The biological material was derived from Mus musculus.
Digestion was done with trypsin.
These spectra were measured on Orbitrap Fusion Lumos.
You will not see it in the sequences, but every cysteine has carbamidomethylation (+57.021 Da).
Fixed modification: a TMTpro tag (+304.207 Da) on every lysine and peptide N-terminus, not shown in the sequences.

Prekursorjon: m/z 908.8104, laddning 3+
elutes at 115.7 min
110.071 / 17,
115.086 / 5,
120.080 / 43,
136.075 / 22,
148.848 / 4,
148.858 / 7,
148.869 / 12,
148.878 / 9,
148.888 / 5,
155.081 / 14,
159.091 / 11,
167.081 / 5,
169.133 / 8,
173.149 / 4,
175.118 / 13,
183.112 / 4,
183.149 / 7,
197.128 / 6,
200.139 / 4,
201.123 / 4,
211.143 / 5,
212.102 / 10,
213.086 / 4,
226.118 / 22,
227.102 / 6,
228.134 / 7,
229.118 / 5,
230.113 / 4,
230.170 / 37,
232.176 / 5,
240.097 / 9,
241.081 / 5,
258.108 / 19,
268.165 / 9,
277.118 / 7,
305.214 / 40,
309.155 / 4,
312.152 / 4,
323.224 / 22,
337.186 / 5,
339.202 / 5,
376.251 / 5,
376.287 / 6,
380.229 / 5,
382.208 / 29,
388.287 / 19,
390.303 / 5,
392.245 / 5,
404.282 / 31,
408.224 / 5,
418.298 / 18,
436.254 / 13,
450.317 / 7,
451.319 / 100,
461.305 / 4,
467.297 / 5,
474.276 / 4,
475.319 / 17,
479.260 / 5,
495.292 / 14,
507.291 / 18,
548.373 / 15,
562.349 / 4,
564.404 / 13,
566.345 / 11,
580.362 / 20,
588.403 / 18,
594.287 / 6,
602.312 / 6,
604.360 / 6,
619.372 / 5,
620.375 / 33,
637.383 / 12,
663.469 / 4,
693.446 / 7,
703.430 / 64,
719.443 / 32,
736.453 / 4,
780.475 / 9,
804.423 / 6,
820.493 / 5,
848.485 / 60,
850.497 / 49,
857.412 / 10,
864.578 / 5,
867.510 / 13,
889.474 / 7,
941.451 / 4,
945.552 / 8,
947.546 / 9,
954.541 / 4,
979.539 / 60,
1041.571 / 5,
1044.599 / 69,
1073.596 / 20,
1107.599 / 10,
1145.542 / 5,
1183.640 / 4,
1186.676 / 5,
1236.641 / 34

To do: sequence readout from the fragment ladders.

Precursor m/z = 908.8104, charge = 3+, neutral mass = 2723.409 Da.

y series, reading in from the C-terminus, initial value water plus a proton (19.018):
y1 451.319: +432.301 = K(+304.21)
y2 580.362: +129.043 = E
y3 693.446: +113.084 = L/I
y4 780.475: +87.029 = S
y5 867.510: +87.035 = S
y6 954.541: +87.031 = S
y7 1041.571: +87.030 = S
y9 1183.640: +142.069 = a gap consistent with A + A
MH+ exceeds the last y ion by 1540.78, corresponding to a stretch that the mass alone does not identify

Start at 1.007 (a proton) and follow the b series from the N-terminus:
b1 404.282: +403.275 = V with the terminal +304.21
b2 475.319: +71.037 = A
b3 588.403: +113.084 = L/I
b4 703.430: +115.027 = D
b5 850.497: +147.067 = F
b6 979.539: +129.042 = E

The complement of y 1183.640 lies 562.24 from b 979.539: a stretch that the mass alone does not identify

From these steps alone: VALDFE[gap 562.24][gap 142.069]SSSSLEK. L stands for leucine or isoleucine, which have the same mass.

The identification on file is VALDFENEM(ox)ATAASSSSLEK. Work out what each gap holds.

NEM(ox)AT weighs 562.206, for the gap of 562.24.
AA weighs 142.074, for the gap of 142.069.
Peptide mass: 2723.382 Da (calculated).

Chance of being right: 0.90
Interpreted peaks:
120.08: immonium F
212.10: AAS-H2O internal
230.11: AAS internal
305.21: tag ion
376.29: a1+
404.28: b1+
451.32: y1+
475.32: b2+
562.35: y2-H2O+
580.36: y2+
588.40: b3+
693.45: y3+
703.43: b4+
780.48: y4+
850.50: b5+
867.51: y5+
954.54: y6+
979.54: b6+
1041.57: y7+
1183.64: y9+